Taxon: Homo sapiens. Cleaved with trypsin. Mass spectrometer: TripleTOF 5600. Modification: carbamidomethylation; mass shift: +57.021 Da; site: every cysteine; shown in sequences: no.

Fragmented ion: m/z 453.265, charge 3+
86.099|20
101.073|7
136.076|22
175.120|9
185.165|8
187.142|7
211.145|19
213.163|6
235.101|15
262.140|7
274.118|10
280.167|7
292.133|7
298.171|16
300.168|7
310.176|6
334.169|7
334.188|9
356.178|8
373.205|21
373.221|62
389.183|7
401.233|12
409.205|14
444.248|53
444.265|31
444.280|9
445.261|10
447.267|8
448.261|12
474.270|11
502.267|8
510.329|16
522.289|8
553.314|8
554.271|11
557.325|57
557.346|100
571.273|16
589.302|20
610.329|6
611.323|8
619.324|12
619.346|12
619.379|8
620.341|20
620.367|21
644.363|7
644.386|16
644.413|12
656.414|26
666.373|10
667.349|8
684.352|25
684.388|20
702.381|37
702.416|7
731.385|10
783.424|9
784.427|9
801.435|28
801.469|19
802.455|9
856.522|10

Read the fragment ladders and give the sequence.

Neutral precursor mass: 1356.773 Da, from m/z 453.265 at charge 3+.

y ladder from the C-terminus, baseline water + proton = 19.018:
y1 175.120: +156.102 = R
y3 373.221: +198.101 = a gap that could be P + T
y4 444.265: +71.044 = A
y5 557.346: +113.081 = L/I
y6 656.414: +99.068 = V
y8 856.522: +200.108 = a gap that could be L/I + S, or T + V
Delta (MH+ - last y): 501.26 = a gap (residues unknown)

We read the b series from the N-terminus, starting from a proton (1.007):
b2 292.133: +291.126 = a gap that could be Q + Y
b3 389.183: +97.050 = P
b4 502.267: +113.084 = L/I
b5 589.302: +87.035 = S
b6 702.381: +113.079 = L/I
b7 801.469: +99.088 = V

So far the sequence reads [291.126 Da]PLSLVLA[198.101 Da]R, with masses in place of the unread parts. L stands for leucine or isoleucine, which have the same mass.

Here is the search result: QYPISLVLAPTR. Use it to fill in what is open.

291.126 = QY (calculated 291.122)
198.101 = PT (calculated 198.100)
Whole peptide: calculated 1356.777 Da, measured 1356.773.

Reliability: near certain
Fragment matches:
557.35: y5
373.22: y3
702.38: b6
444.27: y4
656.41: y6
136.08: Y immonium
589.30: b5
684.39: b6-H2O
86.10: L/I immonium
801.47: b7
510.33: int PISLV
474.27: a4
274.12: b2-H2O
856.52: y8
784.43: b7-NH3
175.12: y1
447.27: prec-H2O^3+
502.27: b4
389.18: b3
101.07: a1
292.13: b2